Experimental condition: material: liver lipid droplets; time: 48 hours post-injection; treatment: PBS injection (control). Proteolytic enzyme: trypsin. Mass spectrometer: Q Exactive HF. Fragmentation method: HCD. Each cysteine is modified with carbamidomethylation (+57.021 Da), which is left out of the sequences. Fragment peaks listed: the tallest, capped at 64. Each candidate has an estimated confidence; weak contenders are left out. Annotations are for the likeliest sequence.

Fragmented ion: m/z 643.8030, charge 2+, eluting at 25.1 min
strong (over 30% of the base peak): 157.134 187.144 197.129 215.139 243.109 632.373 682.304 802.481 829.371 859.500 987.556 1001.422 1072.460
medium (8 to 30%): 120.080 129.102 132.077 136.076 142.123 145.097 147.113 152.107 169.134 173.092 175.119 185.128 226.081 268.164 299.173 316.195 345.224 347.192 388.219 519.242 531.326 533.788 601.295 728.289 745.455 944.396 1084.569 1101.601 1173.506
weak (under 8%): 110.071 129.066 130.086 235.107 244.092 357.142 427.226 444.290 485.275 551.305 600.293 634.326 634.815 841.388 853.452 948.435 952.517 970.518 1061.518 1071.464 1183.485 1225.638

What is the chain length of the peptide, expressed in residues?
12 residues.

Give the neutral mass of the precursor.
Applying (m/z − 1.00728) × 2 yields 1285.591 Da.

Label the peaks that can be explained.
147.113 y1, 347.192 y3, 519.242 y5, 682.304 y6, 829.371 y7, 944.396 y8, 1001.422 y9, 1072.460 y10, 1173.506 y11, 215.139 b2, 129.102 y1-18, 130.086 y1-17, 197.129 b2-18, 268.164 b3-18, 187.144 a2, 129.066 internal AG, 145.097 internal TA-28, 173.092 internal TA, 244.092 internal AGN[Deamidated], 120.080 Imm-F, 136.076 Imm-Y

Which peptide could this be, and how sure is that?
LTAGN[Deamidated]FYGDAEK [highly likely, 90%]

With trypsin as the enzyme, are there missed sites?
None were missed.

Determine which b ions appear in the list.
b2.

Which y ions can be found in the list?
y1, y3, y5, y6, y7, y8, y9, y10 and y11.

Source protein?
Calreticulin (calr3b, A0A8D3C1W1), residues 54 to 65; number of other genes with the same peptide: 2.